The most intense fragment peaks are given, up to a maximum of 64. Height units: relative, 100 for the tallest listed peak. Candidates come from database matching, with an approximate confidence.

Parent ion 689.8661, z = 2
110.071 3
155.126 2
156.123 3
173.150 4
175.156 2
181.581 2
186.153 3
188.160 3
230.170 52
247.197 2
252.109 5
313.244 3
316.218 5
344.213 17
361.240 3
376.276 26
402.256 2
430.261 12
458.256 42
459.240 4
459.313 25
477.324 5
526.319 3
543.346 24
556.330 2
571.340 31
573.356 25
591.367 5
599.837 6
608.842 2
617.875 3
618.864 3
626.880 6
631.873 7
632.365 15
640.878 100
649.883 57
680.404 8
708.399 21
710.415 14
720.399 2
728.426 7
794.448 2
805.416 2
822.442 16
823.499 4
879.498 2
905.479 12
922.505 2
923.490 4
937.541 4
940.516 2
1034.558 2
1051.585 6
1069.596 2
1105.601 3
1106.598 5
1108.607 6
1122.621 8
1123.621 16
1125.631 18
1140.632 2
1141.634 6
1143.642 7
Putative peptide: (+229.16)-NNIHNT(+79.97)K(+229.16) [confident, 99%]
PTMs: a TMT 6/10/11-plex tag on the N-terminus, phosphorylation on T6 and a TMT 6/10/11-plex tag on K7
Formula: C50[13C]8H98N15[15N]2O19P
Precursor mass error: +0.4 ppm
Explained intensity: 65%
Bond coverage: 6 of 6
Order not fixed by the main ion series: none
Annotation:
110.071,imm. H
230.170,intact tag
252.109,HN internal
316.218,a1
344.213,b1
376.276,y1
430.261,a2
458.256,b2
459.313,y2-H3PO4
543.346,a3
571.340,b3
573.356,y3-H3PO4
640.878,parent-H3PO4^2+
680.404,a4
708.399,b4
710.415,y4-H3PO4
794.448,a5
805.416,b5-NH3
822.442,b5
823.499,y5-H3PO4
905.479,b6-H3PO4
937.541,y6-H3PO4

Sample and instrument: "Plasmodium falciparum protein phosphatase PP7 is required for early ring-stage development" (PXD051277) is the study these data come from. The sample analysed here came from Plasmodium falciparum 3D7. Sample details: strain: 3D7 DiCre PP7-HA:loxP; material: schizonts (saponin-lysed parasite pellet); medium: RPMI 1640 with Albumax II in human erythrocytes; extract: SMOAC phosphopeptide enrichment, basic reversed-phase fractionation; tmt channels: vehicle (DMSO) vs rapamycin-induced PP7 disruption, 5 each; fraction: fraction 4. The digest was prepared with trypsin. Recorded with HCD fragmentation (instrument: Orbitrap Eclipse).